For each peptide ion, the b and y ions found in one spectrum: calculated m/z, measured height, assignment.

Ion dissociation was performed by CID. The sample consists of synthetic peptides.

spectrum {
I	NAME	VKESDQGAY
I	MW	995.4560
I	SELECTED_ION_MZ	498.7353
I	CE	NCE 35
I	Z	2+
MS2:
- 815.389; 100 [b8]
- 182.081; 49 [y1]
- 769.300; 34 [y7]
- 408.198; 22 [b8++]
- 559.272; 22 [b5]
- 687.331; 19 [b6]
- 438.198; 16 [y4]
- 228.171; 15 [b2]
- 444.245; 10 [b4]
- 553.225; 10 [y5]
- 744.352; 9 [b7]
- 310.140; 7 [y3]
- 253.118; 5 [y2]
- 357.213; 5 [b3]
- 897.395; 5 [y8]
- 640.257; 4 [y6]
- 372.680; 3 [b7++]
- 344.169; 1 [b6++]
}

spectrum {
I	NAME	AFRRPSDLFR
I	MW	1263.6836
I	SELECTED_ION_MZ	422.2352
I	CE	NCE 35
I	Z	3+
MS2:
- 415.717; 100 [b7++]
- 435.271; 53 [y3]
- 545.793; 43 [b9++]
- 472.259; 26 [b8++]
- 266.161; 23 [b4++]
- 734.383; 19 [y6]
- 531.315; 18 [b4]
- 175.119; 15 [y1]
- 322.187; 13 [y2]
- 367.695; 13 [y6++]
- 550.298; 13 [y4]
- 445.746; 9 [y7++]
- 637.330; 7 [y5]
- 358.204; 6 [b6++]
- 219.113; 3 [b2]
- 375.214; 3 [b3]
- 523.796; 2 [y8++]
- 314.688; 1 [b5++]
}

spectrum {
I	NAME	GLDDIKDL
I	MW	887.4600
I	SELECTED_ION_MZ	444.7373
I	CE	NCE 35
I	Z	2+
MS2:
- 718.362; 100 [y6]
- 171.113; 28 [b2]
- 603.335; 23 [y5]
- 375.224; 19 [y3]
- 514.251; 19 [b5]
- 757.373; 17 [b7]
- 488.308; 14 [y4]
- 247.129; 13 [y2]
- 286.140; 13 [b3]
- 401.167; 12 [b4]
- 416.227; 8 [y7++]
- 642.346; 7 [b6]
- 359.685; 5 [y6++]
- 244.658; 3 [y4++]
- 379.190; 3 [b7++]
- 132.102; 2 [y1]
}

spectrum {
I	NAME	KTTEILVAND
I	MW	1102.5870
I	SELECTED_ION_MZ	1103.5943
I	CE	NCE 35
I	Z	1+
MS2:
- 785.477; 100 [b7]
- 856.514; 66 [b8]
- 970.557; 36 [b9]
- 686.408; 24 [b6]
- 573.324; 13 [b5]
- 644.361; 6 [y6]
- 460.240; 2 [b4]
- 531.277; 2 [y5]
- 874.452; 2 [y8]
}

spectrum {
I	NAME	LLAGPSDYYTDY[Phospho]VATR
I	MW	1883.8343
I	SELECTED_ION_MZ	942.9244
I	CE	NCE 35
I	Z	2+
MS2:
- 829.840; 100 [y14++]
- 794.322; 94 [y13++]
- 1068.440; 51 [y8]
- 765.811; 46 [y12++]
- 1231.503; 44 [y9]
- 905.376; 43 [y7]
- 804.329; 17 [y6]
- 689.302; 16 [y5]
- 1530.615; 16 [y12]
- 1346.530; 15 [y10]
- 817.409; 12 [b8]
- 654.346; 10 [b7]
- 886.382; 10 [y15++]
- 1587.636; 9 [y13]
- 347.204; 8 [y3]
- 980.472; 7 [b9]
- 1658.673; 7 [y14]
- 446.272; 6 [y4]
- 1196.547; 6 [b11]
- 1538.645; 6 [b13]
- 1433.562; 5 [y11]
- 1081.520; 3 [b10]
- 1439.577; 3 [b12]
- 1609.682; 3 [b14]
- 276.167; 2 [y2]
- 355.234; 2 [b4]
- 539.319; 2 [b6]
- 1710.730; 2 [b15]
- 673.769; 1 [y10++]
}

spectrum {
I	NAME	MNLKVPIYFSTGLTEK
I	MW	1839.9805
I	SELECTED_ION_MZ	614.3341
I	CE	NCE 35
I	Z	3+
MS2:
- 735.388; 100 [y7]
- 648.356; 72 [y6]
- 480.273; 70 [b8++]
- 547.309; 67 [y5]
- 553.807; 59 [b9++]
- 796.475; 53 [b7]
- 523.264; 52 [y9++]
- 882.457; 51 [y8]
- 441.732; 50 [y8++]
- 597.323; 44 [b10++]
- 798.456; 43 [y14++]
- 732.900; 36 [b13++]
- 398.741; 32 [b7++]
- 586.338; 32 [b5]
- 1045.520; 28 [y9]
- 959.538; 27 [b8]
- 628.332; 23 [y11++]
- 342.199; 20 [b6++]
- 855.477; 20 [y15++]
- 677.866; 16 [y12++]
- 377.203; 15 [y3]
- 490.287; 14 [y4]
- 676.358; 12 [b12++]
- 783.423; 11 [b14++]
- 487.270; 10 [b4]
- 741.914; 10 [y13++]
- 683.391; 5 [b6]
- 368.198; 4 [y7++]
- 276.155; 3 [y2]
- 359.175; 3 [b3]
- 1106.607; 3 [b9]
- 244.138; 2 [b4++]
- 246.091; 2 [b2]
- 324.682; 2 [y6++]
- 1158.604; 1 [y10]
- 1255.657; 1 [y11]
}